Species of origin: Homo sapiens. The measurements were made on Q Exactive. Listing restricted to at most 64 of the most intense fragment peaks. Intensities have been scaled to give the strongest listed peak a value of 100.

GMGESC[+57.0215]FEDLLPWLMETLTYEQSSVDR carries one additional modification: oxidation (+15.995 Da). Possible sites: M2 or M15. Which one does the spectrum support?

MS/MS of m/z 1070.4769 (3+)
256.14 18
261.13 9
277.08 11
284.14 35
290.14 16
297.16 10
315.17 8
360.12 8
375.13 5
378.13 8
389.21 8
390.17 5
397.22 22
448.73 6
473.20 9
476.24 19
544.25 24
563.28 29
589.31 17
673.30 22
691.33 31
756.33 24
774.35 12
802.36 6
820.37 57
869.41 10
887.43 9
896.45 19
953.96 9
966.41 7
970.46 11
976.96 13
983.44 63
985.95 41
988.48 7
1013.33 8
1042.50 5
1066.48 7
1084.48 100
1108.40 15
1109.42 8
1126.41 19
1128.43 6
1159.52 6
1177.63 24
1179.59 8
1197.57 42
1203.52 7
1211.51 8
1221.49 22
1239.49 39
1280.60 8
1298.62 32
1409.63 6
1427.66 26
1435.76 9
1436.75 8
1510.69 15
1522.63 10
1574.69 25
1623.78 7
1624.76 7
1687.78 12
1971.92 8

Position of the modification: M15. Written out: GMGESC[+57.0215]FEDLLPWLM[+15.9949]ETLTYEQSSVDR. y16²⁺ at 985.95, b11 at 1239.49 and y13 at 1574.69 can be explained by M15 but not by M2.

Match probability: 0.99
Peak labels: 290.14 y2 +DR, 389.21 y3 +V, 476.24 y4 +S, 563.28 y5 +S, 691.33 y6 +Q, 820.37 y7 +E, 983.44 y8 +Y, 1084.48 y9 +T, 1197.57 y10 +L, 1298.62 y11 +T, 1427.66 y12 +E, 1574.69 y13 +M[+15.9949], 1687.78 y14 +L, 985.95 y16²⁺ +PW, 1042.50 y17²⁺ +L, 375.13 b4, 1013.33 b9, 1126.41 b10 +L, 1239.49 b11 +L, 1522.63 b13 +PW, 802.36 y7-H2O, 966.41 y8-NH3, 1066.48 y9-H2O, 1280.60 y11-H2O, 1510.69 y13-CH4SO, 1623.78 y14-CH4SO, 953.96 y16-CH4SO²⁺, 976.96 y16-H2O²⁺, 1108.40 b10-H2O, 1221.49 b11-H2O, 1211.51 a11, 256.14 int PW-CO, 261.13 int LM[+15.9949], 277.08 int M[+15.9949]E, 284.14 int PW, 360.12 int M[+15.9949]ET-H2O, 378.13 int M[+15.9949]ET, 390.17 int LM[+15.9949]E, 397.22 int LPW, 544.25 int PWLM[+15.9949], 673.30 int PWLM[+15.9949]E, 774.35 int PWLM[+15.9949]ET, 1624.76 y14-CH4SO 13C